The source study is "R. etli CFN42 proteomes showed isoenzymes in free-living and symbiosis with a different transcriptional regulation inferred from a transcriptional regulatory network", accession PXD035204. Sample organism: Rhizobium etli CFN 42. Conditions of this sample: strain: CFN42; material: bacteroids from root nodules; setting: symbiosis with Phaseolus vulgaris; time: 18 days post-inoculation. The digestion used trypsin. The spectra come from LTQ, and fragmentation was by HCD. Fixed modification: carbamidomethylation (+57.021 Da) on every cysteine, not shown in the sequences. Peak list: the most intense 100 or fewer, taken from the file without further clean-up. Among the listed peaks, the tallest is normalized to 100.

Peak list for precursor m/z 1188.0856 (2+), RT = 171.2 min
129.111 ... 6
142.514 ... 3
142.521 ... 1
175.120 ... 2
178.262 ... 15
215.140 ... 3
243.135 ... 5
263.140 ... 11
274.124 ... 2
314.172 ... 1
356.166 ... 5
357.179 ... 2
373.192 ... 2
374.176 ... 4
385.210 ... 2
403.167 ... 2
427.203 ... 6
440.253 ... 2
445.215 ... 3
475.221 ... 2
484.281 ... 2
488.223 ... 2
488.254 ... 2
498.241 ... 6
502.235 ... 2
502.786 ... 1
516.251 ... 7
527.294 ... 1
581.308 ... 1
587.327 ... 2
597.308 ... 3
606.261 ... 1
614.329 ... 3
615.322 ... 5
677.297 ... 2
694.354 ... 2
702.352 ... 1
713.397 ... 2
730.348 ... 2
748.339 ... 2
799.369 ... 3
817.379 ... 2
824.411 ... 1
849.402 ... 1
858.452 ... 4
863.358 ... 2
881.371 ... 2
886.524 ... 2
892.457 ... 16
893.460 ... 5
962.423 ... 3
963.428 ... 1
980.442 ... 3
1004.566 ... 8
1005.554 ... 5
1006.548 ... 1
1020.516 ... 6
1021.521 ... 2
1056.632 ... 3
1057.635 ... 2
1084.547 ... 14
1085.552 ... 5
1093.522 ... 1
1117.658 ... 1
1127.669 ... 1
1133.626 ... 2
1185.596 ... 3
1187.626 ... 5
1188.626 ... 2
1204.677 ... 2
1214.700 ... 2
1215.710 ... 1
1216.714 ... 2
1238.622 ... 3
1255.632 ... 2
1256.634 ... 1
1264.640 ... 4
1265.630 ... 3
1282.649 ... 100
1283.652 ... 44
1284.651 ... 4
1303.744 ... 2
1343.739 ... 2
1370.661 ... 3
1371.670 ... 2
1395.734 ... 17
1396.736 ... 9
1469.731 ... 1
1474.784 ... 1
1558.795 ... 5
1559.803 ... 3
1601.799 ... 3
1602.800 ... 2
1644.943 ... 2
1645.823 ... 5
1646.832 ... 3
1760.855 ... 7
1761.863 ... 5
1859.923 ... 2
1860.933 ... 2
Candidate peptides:
* ELMAAVDSYIPTPERPVDQPF [99%]
Mods: none
Bond coverage: 14 of 20
Precursor neutral mass: 2374.157 Da
Termini: one end was not made by the enzyme
Ion assignments: 263.140 -> y(2)+, 702.352 -> y(6)+, 858.452 -> y(7)+, 1084.547 -> y(9)+, 1185.596 -> y(10)+, 1282.649 -> y(11)+, 1395.734 -> y(12)+, 1558.795 -> y(13)+, 1645.823 -> y(14)+, 1760.855 -> y(15)+, 1859.923 -> y(16)+, 243.135 -> b(2)+, 374.176 -> b(3)+, 445.215 -> b(4)+, 516.251 -> b(5)+, 615.322 -> b(6)+, 730.348 -> b(7)+, 817.379 -> b(8)+, 980.442 -> b(9)+, 1093.522 -> b(10)+, 1264.640 -> y(11)-H2O+, 356.166 -> b(3)-H2O+, 427.203 -> b(4)-H2O+, 498.241 -> b(5)-H2O+, 597.308 -> b(6)-H2O+, 799.369 -> b(8)-H2O+, 1370.661 -> b(13)-H2O+, 215.140 -> a(2)+, 488.254 -> a(5)+, 587.327 -> a(6)+, 274.124 -> internal MAA, 357.179 -> internal AAVD, 373.192 -> internal MAAV, 581.308 -> internal PTPER, 694.354 -> internal PERPVD, 1085.552 -> y(9)+ iso1, 1283.652 -> y(11)+ iso1, 1284.651 -> y(11)+ iso2, 1371.670 -> b(13)-H2O+ iso1, 1396.736 -> y(12)+ iso1, 1559.803 -> y(13)+ iso1, 1646.832 -> y(14)+ iso1, 1761.863 -> y(15)+ iso1, 1860.933 -> y(16)+ iso1